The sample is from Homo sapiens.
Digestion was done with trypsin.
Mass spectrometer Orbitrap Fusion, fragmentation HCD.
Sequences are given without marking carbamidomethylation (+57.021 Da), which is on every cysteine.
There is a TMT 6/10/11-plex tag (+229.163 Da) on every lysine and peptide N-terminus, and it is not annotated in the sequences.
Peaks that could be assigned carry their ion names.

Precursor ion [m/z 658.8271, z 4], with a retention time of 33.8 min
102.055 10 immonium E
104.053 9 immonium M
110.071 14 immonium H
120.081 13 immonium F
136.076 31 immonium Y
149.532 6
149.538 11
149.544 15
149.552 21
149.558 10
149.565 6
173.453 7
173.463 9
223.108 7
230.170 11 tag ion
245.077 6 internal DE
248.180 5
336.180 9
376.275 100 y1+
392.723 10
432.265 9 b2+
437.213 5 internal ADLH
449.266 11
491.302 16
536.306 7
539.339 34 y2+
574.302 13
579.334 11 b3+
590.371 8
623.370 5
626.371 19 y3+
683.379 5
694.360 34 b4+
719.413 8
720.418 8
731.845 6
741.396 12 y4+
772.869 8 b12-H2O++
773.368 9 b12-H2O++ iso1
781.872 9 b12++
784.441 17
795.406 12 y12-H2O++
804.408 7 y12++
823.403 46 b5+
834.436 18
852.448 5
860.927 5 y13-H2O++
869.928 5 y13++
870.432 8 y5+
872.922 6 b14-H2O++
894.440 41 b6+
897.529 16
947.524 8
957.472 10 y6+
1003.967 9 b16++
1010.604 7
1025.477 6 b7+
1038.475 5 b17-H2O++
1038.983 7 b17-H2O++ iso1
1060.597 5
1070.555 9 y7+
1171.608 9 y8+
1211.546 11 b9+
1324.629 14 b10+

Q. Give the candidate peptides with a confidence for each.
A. TTFDEAMADLHTLSEDSYK
Certainty: 0.99

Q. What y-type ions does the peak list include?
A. y1, y2, y3, y4, y5, y6, y7, y8, y12 and y13.

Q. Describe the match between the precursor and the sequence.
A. Theory gives m/z 658.8268; the error is then +0.5 ppm.

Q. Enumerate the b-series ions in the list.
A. b2, b3, b4, b5, b6, b7, b9, b10, b12 and b16.